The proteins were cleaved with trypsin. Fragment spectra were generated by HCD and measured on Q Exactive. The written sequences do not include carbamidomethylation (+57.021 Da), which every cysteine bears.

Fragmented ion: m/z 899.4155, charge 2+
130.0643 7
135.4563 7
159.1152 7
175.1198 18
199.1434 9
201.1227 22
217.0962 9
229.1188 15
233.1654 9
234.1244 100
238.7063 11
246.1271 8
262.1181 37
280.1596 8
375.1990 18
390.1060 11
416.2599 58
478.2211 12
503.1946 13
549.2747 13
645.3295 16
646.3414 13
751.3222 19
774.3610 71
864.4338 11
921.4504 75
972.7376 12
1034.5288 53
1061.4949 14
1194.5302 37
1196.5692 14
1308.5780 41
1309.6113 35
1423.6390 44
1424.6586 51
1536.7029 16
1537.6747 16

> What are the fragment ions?
y1	175.12
y3	416.26
y5	645.33
y6	774.36
y7	921.45
y8	1034.53
y10	1308.58
y11	1423.64
y12	1536.70
b2	262.12
b3	375.20
a2	234.12
LD-CO internal	201.12
LD internal	229.12
DNC internal	390.11

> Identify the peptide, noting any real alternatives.
NFLDNCLFENDLQR
Conf.: 0.99

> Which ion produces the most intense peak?
The peak at m/z 234.1244 belongs to a2, i.e. the first 2 residues (NF), charge 1+, minus CO.

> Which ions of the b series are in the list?
b2 and b3.

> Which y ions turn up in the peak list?
y1, y3, y5, y6, y7, y8, y10, y11 and y12.

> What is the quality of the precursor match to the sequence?
m/z calculated: 899.4149. Resulting error: +0.7 ppm.